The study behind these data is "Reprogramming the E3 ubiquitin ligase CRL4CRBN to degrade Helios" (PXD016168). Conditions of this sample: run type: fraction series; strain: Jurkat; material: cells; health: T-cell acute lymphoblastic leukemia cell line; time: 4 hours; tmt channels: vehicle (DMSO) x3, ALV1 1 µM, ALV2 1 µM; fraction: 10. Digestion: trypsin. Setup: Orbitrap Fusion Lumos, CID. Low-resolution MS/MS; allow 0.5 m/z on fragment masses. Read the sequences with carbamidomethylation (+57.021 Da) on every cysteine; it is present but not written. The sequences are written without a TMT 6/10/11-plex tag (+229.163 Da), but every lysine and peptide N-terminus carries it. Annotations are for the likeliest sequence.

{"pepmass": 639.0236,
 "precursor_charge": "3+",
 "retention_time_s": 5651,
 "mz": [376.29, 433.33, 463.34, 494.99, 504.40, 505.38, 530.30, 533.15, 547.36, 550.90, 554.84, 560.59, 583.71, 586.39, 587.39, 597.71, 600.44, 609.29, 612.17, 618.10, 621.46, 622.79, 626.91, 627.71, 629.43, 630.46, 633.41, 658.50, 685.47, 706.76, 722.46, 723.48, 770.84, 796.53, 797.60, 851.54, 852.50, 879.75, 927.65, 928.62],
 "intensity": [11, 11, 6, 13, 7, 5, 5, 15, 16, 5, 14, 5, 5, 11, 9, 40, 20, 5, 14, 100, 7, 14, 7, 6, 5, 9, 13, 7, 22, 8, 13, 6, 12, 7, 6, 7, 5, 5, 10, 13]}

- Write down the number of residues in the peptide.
  The peptide is 13 residues long.

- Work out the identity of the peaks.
  y1 +K	376.29
y2 +Q	504.40
y4 +AM(ox)	722.46
y5 +E	851.54
y6^2+ +H	494.99
b4	586.39
b6 +PL	796.53
b7 +M	927.65
b8^2+ +H	533.15
b9^2+ +E	597.71
b11^2+ +AM(ox)	706.76
b12^2+ +Q	770.84
y4 isotope	723.48
y5 isotope	852.50

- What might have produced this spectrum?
  - GVSIPLMHEAM(ox)QK (0.99)

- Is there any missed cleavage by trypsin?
  None present.

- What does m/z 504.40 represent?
  Assignment for m/z 504.40: y2, i.e. the last 2 residues (QK), charge 1+.